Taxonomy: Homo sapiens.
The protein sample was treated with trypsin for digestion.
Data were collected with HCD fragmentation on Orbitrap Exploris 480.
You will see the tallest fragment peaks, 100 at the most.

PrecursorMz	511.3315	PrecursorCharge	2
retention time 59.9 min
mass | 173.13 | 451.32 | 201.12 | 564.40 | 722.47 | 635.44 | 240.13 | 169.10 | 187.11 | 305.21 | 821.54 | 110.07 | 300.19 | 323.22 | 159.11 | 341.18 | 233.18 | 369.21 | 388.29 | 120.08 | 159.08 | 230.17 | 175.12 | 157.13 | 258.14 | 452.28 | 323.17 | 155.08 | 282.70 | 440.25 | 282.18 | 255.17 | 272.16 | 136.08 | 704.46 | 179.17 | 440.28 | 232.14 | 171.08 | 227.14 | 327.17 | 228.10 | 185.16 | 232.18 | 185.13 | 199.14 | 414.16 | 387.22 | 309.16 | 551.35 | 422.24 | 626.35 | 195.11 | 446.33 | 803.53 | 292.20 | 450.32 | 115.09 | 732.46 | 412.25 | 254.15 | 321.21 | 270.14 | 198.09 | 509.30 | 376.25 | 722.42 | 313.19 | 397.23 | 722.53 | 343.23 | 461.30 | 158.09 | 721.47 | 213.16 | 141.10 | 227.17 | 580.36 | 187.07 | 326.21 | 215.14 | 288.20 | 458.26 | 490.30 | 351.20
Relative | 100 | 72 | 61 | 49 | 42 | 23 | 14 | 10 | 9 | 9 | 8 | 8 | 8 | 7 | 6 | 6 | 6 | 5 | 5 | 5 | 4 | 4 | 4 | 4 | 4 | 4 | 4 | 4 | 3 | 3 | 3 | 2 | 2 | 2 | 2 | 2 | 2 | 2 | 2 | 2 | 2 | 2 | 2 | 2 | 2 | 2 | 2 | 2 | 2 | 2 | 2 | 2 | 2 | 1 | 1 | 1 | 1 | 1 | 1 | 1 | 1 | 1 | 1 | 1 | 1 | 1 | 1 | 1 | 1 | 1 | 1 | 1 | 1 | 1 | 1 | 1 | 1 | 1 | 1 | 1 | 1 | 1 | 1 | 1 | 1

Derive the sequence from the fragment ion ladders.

The 2+ precursor at m/z 511.3315 corresponds to a neutral mass of 1020.648 Da.

With water plus a proton (19.018) as the starting point, the y ladder from the C-terminus reads:
y1 451.32: +432.30 = K(+304.21)
y2 564.40: +113.08 = L/I
y3 635.44: +71.04 = A
y4 722.47: +87.03 = S
y5 821.54: +99.07 = V
Interval from the last y ion to the full peptide (MH+): 200.12 = a gap that may be L/I + S, or T + V (this step gives no order)

Starting from a proton (1.007), the b series reads from the N-terminus:
b2 201.12: +200.11 = a gap that may be L/I + S, or T + V (this step gives no order)
b3 300.19: +99.07 = V
b4 387.22: +87.03 = S
b5 458.26: +71.04 = A
Difference between MH+ less water and the last b ion: 545.39 = a gap that may be K(+304.21) + L/I (this step gives no order)

These singly charged ions give only part of the sequence: (200.11 Da)VSALK[TMTpro]. Mass does not tell L from I, so L stands for either.

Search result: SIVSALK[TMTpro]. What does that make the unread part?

- SI: calculated 200.116, observed 200.11
Peptide mass: 1020.650 Da (calculated).

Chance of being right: 95%
Peak assignments:
157.13 int. AL-CO
159.08 int. SA
159.11 int. VS-CO
169.10 int. VS-H2O
173.13 a2
185.13 int. AL
185.16 int. IV-CO
187.11 int. VS
201.12 b2
213.16 int. IV
240.13 int. VSA-H2O
254.15 int. SAL-H2O
258.14 int. VSA
272.16 int. SAL
282.18 b3-H2O
300.19 b3
305.21 cleaved tag
369.21 b4-H2O
387.22 b4
440.25 b5-H2O
451.32 y1
458.26 b5
564.40 y2
635.44 y3
704.46 y4-H2O
722.47 y4
803.53 y5-H2O
821.54 y5